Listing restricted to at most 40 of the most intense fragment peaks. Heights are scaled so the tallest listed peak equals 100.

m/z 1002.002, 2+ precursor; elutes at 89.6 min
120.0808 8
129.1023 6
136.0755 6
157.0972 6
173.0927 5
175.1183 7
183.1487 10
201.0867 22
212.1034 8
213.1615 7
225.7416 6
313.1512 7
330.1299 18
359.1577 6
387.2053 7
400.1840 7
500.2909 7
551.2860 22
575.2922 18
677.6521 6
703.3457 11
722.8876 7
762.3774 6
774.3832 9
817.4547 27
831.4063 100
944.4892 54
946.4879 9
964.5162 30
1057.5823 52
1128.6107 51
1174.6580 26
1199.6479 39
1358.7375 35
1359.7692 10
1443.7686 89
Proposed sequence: SDVGSNPFAALLGAQGTGQGR, almost certain
Chemical formula: C84H135N27O30; Theoretical neutral mass: 2001.9868 Da; Matched intensity: 63%; Backbone bonds with an ion: 11 of 20; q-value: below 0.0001; Taxon: Solanum lycopersicum; Observed mass: 2001.989 Da
Peak assignments: 175.1183 -> y1; 575.2922 -> y6; 703.3457 -> y7; 774.3832 -> y8; 831.4063 -> y9; 944.4892 -> y10; 1057.5823 -> y11; 1128.6107 -> y12; 1199.6479 -> y13; 1443.7686 -> y15; 359.1577 -> b4; 129.1023 -> int. VG-CO; 157.0972 -> int. VG; 212.1034 -> int. NP; 387.2053 -> int. PFAA; 120.0808 -> immonium F

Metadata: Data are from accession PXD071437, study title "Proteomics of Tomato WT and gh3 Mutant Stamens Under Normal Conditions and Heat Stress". Sample species: Solanum lycopersicum. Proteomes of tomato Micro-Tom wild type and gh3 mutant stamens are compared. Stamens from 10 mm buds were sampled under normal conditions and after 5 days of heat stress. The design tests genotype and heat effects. Conditions of this sample: strain: Micro-Tom; material: stamens from 10 mm floral buds. Digest: trypsin. Instrument for these spectra: Q Exactive.